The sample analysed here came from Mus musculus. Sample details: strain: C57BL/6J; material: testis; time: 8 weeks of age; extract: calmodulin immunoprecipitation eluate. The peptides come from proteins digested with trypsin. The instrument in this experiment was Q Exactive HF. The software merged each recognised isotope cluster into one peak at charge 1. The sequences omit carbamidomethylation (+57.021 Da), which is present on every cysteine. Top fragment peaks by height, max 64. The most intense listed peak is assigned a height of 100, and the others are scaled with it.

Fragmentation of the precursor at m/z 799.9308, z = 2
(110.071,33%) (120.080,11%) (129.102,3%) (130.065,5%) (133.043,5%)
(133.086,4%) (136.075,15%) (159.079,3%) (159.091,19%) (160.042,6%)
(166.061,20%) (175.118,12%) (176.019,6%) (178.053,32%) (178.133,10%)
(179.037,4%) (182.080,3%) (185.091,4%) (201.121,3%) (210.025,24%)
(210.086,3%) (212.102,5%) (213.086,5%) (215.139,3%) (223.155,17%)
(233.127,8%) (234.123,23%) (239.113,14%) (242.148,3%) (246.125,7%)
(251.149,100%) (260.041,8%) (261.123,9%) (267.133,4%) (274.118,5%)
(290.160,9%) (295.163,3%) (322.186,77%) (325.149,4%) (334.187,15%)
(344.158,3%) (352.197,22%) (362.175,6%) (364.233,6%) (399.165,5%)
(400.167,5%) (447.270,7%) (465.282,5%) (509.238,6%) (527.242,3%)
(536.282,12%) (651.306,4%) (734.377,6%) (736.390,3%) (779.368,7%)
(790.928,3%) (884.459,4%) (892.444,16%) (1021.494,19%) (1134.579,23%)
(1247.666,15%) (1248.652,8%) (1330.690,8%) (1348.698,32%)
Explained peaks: [(175.118, "y1"), (322.186, "y2"), (536.282, "y4"), (651.306, "y5"), (779.368, "y6"), (892.444, "y7"), (1021.494, "y8"), (1134.579, "y9"), (1247.666, "y10"), (1348.698, "y11"), (251.149, "b2"), (352.197, "b3"), (465.282, "b4"), (1330.690, "y11-H2O"), (734.377, "y12-H2O 2+"), (334.187, "b3-H2O"), (447.270, "b4-H2O"), (223.155, "a2"), (790.928, "p-H2O 2+"), (215.139, "internal TL"), (239.113, "internal HT"), (242.148, "internal LQ"), (110.071, "immonium H"), (120.080, "immonium F")]
Hits:
#1 LHTLLELQDVDFR	almost certain
Intensity explained: 60%
Bonds covered: 10 of 12
Taxon: Mus musculus
Order not shown by the fragments: L1-H2, V10-D11